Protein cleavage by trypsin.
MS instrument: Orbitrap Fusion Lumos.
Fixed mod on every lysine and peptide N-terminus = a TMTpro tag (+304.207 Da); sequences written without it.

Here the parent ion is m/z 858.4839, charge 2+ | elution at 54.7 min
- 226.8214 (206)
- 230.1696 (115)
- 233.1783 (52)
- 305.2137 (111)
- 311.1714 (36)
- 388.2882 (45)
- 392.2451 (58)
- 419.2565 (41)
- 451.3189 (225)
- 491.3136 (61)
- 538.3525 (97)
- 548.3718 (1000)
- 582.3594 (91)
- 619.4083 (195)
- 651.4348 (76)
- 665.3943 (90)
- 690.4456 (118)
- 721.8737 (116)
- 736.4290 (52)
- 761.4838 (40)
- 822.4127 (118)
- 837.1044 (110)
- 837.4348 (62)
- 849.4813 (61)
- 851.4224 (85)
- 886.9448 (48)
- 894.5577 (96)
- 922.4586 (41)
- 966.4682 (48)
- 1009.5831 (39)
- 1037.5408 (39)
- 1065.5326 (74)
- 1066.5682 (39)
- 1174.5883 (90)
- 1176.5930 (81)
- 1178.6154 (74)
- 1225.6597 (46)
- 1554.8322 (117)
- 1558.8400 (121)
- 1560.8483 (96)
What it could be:
  SVSEDGSVLSK - firm, 99%
Elemental formula: C61[13C]14H128N14[15N]4O26 | Intensity explained: 28% | Bonds covered: 8 of 10 | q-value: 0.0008 | Specificity: one end was not made by the enzyme | Residues whose order the peaks leave open: S3-E4, G6-S7
Labelled peaks:
451.3189	y1
538.3525	y2
651.4348	y3
894.5577	y6
1009.5831	y7
1225.6597	y9
392.2451	b1
491.3136	b2
822.4127	b5
966.4682	b7
1065.5326	b8
1178.6154	b9
1037.5408	a8
849.4813	p-H2O(2+)
305.2137	intact tag